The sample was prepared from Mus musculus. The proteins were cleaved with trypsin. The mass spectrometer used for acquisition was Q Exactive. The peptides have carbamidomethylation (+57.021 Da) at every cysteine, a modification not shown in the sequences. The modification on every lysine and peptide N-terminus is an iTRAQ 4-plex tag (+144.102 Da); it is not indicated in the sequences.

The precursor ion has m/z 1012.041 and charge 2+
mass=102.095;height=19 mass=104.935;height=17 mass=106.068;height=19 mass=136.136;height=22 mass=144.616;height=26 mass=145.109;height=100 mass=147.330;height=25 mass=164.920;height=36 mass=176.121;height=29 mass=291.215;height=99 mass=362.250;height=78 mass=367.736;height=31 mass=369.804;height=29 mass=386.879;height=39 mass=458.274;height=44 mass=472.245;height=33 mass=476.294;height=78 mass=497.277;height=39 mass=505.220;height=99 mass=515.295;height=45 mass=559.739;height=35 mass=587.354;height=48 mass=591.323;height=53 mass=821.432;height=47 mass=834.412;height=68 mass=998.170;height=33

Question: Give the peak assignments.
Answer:
- 145.109: whole tag
- 291.215: y1
- 362.250: y2
- 458.274: b3
- 476.294: y3
- 515.295: b4
- 591.323: y4
- 821.432: y6
- 834.412: b7

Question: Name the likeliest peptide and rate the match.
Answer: IAEGFGDAALIMVDNAK
Confidence in the match: 99%
Next best: none

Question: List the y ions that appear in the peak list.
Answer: y1, y2, y3, y4 and y6.

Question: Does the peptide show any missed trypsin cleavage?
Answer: Count: 0.

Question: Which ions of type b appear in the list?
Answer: b3, b4 and b7.